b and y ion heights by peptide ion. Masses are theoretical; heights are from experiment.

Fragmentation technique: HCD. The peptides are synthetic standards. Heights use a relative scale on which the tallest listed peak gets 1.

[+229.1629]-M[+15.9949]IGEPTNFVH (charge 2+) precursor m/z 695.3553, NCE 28
156.077  1.000 <y1> / 255.145  0.180 <y2> / 377.206  0.050 <b1> / 402.214  0.050 <y3> / 490.290  0.050 <b2> / 516.257  0.020 <y4> / 547.311  0.030 <b3> / 676.354  0.470 <b4>
714.357  0.090 <y6> / 874.454  0.090 <b6> / 900.421  0.020 <y8> / 988.497  0.360 <b7> / 1013.505  0.030 <y9> / 1135.566  0.340 <b8> / 1234.634  0.470 <b9>

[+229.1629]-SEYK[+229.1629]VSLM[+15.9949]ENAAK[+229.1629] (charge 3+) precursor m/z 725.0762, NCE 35
317.202  0.167 <b1> / 376.276  0.833 <y1> / 446.245  0.333 <b2> / 447.313  0.583 <y2> / 483.787  0.417 <b4^2+> / 518.350  0.500 <y3> / 533.321  0.583 <b5^2+> / 576.837  1.000 <b6^2+>
609.308  0.083 <b3> / 632.393  0.583 <y4> / 633.379  0.750 <b7^2+> / 706.897  0.250 <b8^2+> / 761.435  0.500 <y5> / 771.418  0.167 <b9^2+> / 828.439  0.250 <b10^2+> / 863.958  0.083 <b11^2+>
929.013  0.083 <y12^2+> / 966.566  0.083 <b4> / 1021.555  0.083 <y7> / 1108.587  0.250 <y8> / 1152.667  0.083 <b6>

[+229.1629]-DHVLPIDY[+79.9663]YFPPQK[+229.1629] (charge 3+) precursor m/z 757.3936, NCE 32
291.166  0.010 <b3^2+> / 301.197  0.240 <y3^2+> / 345.197  0.030 <b1> / 347.708  0.030 <b4^2+> / 349.724  1.000 <y4^2+> / 376.276  0.130 <y1> / 396.234  0.050 <b5^2+> / 423.258  0.020 <y5^2+>
452.776  0.050 <b6^2+> / 482.256  0.060 <b2> / 504.334  0.060 <y2> / 510.290  0.160 <b7^2+> / 581.324  0.160 <b3> / 601.387  0.310 <y3> / 631.805  0.510 <b8^2+> / 694.409  0.490 <b4>
698.440  0.780 <y4> / 713.336  0.100 <b9^2+> / 788.886  0.010 <y10^2+> / 845.508  0.080 <y5> / 904.545  0.060 <b6> / 1019.572  0.040 <b7> / 1262.602  0.020 <b8> / 1425.665  0.040 <b9>
1572.734  0.060 <b10>

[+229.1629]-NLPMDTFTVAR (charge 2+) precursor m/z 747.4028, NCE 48
175.119  0.420 <y1> / 246.156  0.080 <y2> / 344.213  1.000 <b1> / 345.224  0.110 <y3> / 446.272  0.030 <y4> / 457.297  0.410 <b2> / 554.350  0.030 <b3> / 593.341  0.040 <y5>
685.390  0.060 <b4> / 694.388  0.200 <y6> / 800.417  0.170 <b5> / 809.415  0.020 <y7> / 901.465  0.050 <b6> / 940.456  0.020 <y8> / 1037.508  0.040 <y9> / 1150.593  0.010 <y10>

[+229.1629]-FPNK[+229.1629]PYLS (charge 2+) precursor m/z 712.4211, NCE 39
219.134  0.020 <y2> / 377.239  1.000 <b1> / 473.300  0.430 <b4^2+> / 474.291  0.040 <b2> / 479.250  0.070 <y4> / 521.826  0.040 <b5^2+> / 524.305  0.030 <y7^2+> / 588.334  0.140 <b3>
603.358  0.400 <b6^2+> / 659.900  0.170 <b7^2+> / 836.508  0.170 <y5> / 945.592  0.040 <b4> / 950.551  0.090 <y6> / 1047.604  0.880 <y7>

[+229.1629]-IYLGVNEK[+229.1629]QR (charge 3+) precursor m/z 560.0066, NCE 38
175.119  0.566 <y1> / 303.178  0.094 <y2> / 330.721  0.377 <y3^2+> / 343.254  0.547 <b1> / 395.243  0.076 <y4^2+> / 452.264  0.076 <y5^2+> / 501.798  0.038 <y6^2+> / 506.318  0.547 <b2>
530.309  0.208 <y7^2+> / 586.851  0.264 <y8^2+> / 619.402  0.264 <b3> / 660.435  0.038 <y3> / 668.383  1.000 <y9^2+> / 676.423  0.849 <b4> / 688.421  0.245 <b8^2+> / 752.450  0.415 <b9^2+>
775.492  0.189 <b5> / 789.478  0.038 <y4> / 889.534  0.076 <b6> / 903.521  0.113 <y5> / 1002.589  0.019 <y6> / 1018.577  0.076 <b7> / 1059.611  0.151 <y7> / 1172.695  0.057 <y8>
1335.758  0.038 <y9>

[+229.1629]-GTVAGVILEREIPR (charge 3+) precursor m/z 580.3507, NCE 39
175.119  0.590 <y1> / 272.172  0.400 <y2> / 287.192  0.060 <b1> / 335.703  0.360 <y5^2+> / 385.256  0.300 <y3> / 388.239  0.140 <b2> / 400.225  0.030 <y6^2+> / 456.767  0.050 <y7^2+>
487.308  0.250 <b3> / 513.309  0.040 <y8^2+> / 514.298  0.200 <y4> / 558.345  0.190 <b4> / 562.843  0.020 <y9^2+> / 591.354  0.070 <y10^2+> / 615.366  1.000 <b5> / 626.872  0.060 <y11^2+>
670.399  0.190 <y5> / 676.406  0.060 <y12^2+> / 677.898  0.380 <b11^2+> / 714.435  0.750 <b6> / 726.930  0.070 <y13^2+> / 734.440  0.180 <b12^2+> / 782.967  0.120 <b13^2+> / 827.519  0.170 <b7>
912.526  0.030 <y7> / 940.603  0.050 <b8> / 1069.646  0.040 <b9> / 1181.700  0.020 <y10>